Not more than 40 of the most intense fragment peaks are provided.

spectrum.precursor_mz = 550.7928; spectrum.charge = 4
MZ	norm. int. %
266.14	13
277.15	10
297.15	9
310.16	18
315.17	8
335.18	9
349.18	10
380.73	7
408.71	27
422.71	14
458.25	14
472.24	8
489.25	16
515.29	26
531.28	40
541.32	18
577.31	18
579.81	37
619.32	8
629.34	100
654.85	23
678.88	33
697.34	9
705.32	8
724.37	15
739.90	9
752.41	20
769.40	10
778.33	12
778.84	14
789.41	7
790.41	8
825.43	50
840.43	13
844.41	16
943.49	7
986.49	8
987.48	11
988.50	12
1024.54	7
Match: HKGITC[+57.0215]FVVEGRPEGLSVSK
Confidence: good, 90%
Other contenders: n/a
PTMs: carbamidomethylation on C6 | Error: -2.2 ppm | Matched intensity: 49% | Bond coverage: 5 of 19 | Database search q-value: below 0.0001 | Stretches of unproven order: H1-C6, G11-K20
Ions assigned: 515.29 is y10^2+, 579.81 is y11^2+, 629.34 is y12^2+, 678.88 is y13^2+, 752.41 is y14^2+, 697.34 is b6, 349.18 is b6^2+, 844.41 is b7, 422.71 is b7^2+, 943.49 is b8, 472.24 is b8^2+, 315.17 is b8^3+, 1024.54 is b9-18, 825.43 is b15-18^2+

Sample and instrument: Organism(s): Myxococcus xanthus. Experimental condition: material: cells; treatment: biotin 100 µM and cephalexin 35 µg/ml; time: 4 h; medium: 1% CTT liquid medium; extract: streptavidin enrichment of biotinylated proteins, on-bead tryptic digest. The enzyme used for digestion was trypsin. Instrument and fragmentation method: Orbitrap Exploris 480, HCD.